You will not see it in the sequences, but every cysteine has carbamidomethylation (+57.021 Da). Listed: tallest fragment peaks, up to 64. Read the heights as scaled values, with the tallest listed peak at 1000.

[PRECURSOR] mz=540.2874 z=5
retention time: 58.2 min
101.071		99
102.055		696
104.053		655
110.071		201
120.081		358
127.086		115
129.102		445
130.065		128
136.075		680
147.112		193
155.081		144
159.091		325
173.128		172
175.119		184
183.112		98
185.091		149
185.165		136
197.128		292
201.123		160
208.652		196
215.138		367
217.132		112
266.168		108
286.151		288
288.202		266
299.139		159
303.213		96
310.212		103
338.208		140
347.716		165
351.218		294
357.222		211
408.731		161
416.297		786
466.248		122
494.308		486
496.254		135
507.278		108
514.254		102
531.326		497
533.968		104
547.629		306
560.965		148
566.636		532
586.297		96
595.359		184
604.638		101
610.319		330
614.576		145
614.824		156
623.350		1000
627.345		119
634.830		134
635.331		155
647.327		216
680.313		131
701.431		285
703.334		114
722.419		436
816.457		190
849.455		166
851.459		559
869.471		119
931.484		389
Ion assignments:
  102.055 a1
  104.053 M immonium
  110.071 H immonium
  120.081 F immonium
  127.086 internal GP-CO
  129.102 y1-H2O
  147.112 y1
  155.081 internal GP
  173.128 internal TV-CO
  183.112 internal TV-H2O
  201.123 internal TV
  208.652 y3++
  215.138 a2
  266.168 y4++
  286.151 internal RE
  303.213 y2
  338.208 b3-H2O
  351.218 y6++
  408.731 y7++
  416.297 y3
  466.248 y8++
  494.308 b4-H2O
  531.326 y4
  547.629 y14+++
  566.636 y15+++
  610.319 y16+++
  623.350 b5-H2O
  634.830 y11++
  635.331 y11++ M+1
  701.431 y6
  722.419 b6-H2O
  816.457 y7
  849.455 y15++
  851.459 b7-H2O
  869.471 b7
  931.484 y8
Peptide call: ELIREVEMGPFKHTVDDGLDIRK [0.99]
Modifications: none; Chemical formula: C118H193N33O37S; Theoretical neutral mass: 2696.3956 Da; Error: +1.9 ppm; Intensity explained: 70%; From protein: Cullin-associated NEDD8-dissociated protein 1 (CAND1, Q86VP6); Species: Homo sapiens; Measured neutral mass: 2696.401 Da

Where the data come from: Sample species: Homo sapiens. The digestion used trypsin. Fragmentation = HCD.